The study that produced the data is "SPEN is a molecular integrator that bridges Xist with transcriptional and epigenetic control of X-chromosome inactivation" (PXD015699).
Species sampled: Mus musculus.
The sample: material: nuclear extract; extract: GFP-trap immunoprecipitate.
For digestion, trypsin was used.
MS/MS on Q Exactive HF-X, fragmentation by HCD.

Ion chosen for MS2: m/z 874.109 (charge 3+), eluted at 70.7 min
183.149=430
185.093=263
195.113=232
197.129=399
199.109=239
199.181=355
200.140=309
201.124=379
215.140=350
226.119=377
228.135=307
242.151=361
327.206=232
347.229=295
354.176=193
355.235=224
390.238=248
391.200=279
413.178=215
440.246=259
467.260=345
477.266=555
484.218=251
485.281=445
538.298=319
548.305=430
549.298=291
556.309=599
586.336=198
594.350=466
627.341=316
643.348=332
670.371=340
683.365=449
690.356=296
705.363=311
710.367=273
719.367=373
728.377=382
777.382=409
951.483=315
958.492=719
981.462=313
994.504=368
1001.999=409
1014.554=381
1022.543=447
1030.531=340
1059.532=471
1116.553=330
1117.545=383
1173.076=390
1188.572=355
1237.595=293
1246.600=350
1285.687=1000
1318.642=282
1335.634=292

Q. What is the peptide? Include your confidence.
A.
  KFDLNSPWEAFPAYRQPPESLK, probability 0.99

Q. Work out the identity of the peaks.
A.
- y11, 1285.687
- y16(2+), 958.492
- y5-NH3, 556.309
- y17(2+), 1001.999
- y20(2+), 1173.076
- b9, 1117.545
- b10, 1188.572
- y21(2+), 1246.600
- y6, 670.371
- y11(2+), 643.348
- b6, 705.363
- y3, 347.229
- b21(2+), 1237.595
- b11, 1335.634
- b3, 391.200
- int. PWEA, 484.218

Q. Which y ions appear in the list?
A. y3, y6, y11, y16, y17, y20 and y21.